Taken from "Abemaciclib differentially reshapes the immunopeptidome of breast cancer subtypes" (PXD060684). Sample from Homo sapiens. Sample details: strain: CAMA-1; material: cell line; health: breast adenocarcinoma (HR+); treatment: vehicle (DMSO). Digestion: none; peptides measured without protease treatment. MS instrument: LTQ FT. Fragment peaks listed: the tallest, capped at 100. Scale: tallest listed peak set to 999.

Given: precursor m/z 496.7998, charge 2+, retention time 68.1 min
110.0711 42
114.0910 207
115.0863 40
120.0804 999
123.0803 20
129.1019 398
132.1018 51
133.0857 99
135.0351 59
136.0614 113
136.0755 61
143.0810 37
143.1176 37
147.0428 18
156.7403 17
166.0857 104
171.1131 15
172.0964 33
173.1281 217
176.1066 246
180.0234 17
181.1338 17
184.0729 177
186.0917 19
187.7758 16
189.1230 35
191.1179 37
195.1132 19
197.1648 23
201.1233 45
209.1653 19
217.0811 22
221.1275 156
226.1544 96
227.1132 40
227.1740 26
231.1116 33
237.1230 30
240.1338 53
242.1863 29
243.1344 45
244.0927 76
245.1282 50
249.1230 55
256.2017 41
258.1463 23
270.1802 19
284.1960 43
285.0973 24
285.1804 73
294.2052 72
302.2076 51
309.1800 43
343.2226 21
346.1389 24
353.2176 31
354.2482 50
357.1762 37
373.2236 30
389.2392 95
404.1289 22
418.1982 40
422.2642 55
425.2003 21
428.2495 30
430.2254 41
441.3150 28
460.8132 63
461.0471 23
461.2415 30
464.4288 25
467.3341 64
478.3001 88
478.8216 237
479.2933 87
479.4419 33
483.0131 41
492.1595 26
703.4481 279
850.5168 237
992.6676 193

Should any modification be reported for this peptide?
No modification to report.

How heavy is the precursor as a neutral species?
From (m/z − 1.00728) × 2 we get 991.585 Da.

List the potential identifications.
1. AAFPKKLAF (90%)

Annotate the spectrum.
115.0863 (a2), 120.0804 (imm F), 143.0810 (b2), 166.0857 (y1), 237.1230 (y2), 354.2482 (internal-PKK), 373.2236 (internal-FPK), 441.3150 (internal-KKLA), 467.3341 (internal-PKKL), 478.3001 (y4), 703.4481 (y6), 850.5168 (y7)

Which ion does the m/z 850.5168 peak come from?
mz=850.5168; ion=y7; description=the last 7 residues (FPKKLAF), charge 1+

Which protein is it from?
Vesicle-trafficking protein SEC22b (SEC22B, O75396), residues 77 to 85.